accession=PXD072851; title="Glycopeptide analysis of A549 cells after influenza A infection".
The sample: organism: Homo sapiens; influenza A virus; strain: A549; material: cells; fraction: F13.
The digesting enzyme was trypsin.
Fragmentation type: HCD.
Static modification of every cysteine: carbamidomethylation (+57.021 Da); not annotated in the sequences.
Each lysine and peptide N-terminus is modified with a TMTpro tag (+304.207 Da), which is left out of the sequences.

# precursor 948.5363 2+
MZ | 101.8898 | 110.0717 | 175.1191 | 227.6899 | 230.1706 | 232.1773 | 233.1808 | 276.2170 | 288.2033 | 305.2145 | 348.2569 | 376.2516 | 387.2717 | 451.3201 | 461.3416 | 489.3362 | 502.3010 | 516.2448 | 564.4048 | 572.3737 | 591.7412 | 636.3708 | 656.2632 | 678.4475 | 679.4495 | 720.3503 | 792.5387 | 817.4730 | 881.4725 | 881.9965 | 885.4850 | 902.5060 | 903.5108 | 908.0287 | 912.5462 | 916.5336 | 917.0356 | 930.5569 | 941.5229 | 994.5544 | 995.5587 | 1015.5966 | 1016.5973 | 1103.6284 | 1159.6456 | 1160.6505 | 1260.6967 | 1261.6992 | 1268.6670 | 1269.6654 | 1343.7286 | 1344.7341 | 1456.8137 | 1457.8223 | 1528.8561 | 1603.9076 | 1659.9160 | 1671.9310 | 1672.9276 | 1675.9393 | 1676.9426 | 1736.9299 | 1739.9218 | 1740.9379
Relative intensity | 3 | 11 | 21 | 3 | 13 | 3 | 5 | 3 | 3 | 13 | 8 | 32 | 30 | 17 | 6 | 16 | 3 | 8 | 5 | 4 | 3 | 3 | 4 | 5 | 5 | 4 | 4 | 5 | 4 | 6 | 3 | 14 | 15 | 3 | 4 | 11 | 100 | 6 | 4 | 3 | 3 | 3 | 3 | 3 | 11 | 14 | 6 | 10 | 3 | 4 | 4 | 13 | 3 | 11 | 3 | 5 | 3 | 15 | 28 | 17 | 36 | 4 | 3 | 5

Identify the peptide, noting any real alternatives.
{"ALM[Oxidation]TGSLPGFVDVIR": 0.99}

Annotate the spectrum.
376.2516 b1
387.2717 y3
175.1191 y1
489.3362 b2
903.5108 y8 iso1
1160.6505 y11 iso1
902.5060 y8
305.2145 whole tag
1159.6456 y11
916.5336 parent-CH4SO++
348.2569 a1
516.2448 internal PGFVD
461.3416 a2
1260.6967 y12
930.5569 b7-CH4SO
817.4730 b6-CH4SO
572.3737 b3-CH4SO
881.4725 b6
1343.7286 y13-CH4SO
1016.5973 y9 iso1
288.2033 y2
885.4850 y8-NH3
995.5587 b7 iso1
994.5544 b7
1456.8137 y14-CH4SO
636.3708 b3
502.3010 y4
1015.5966 y9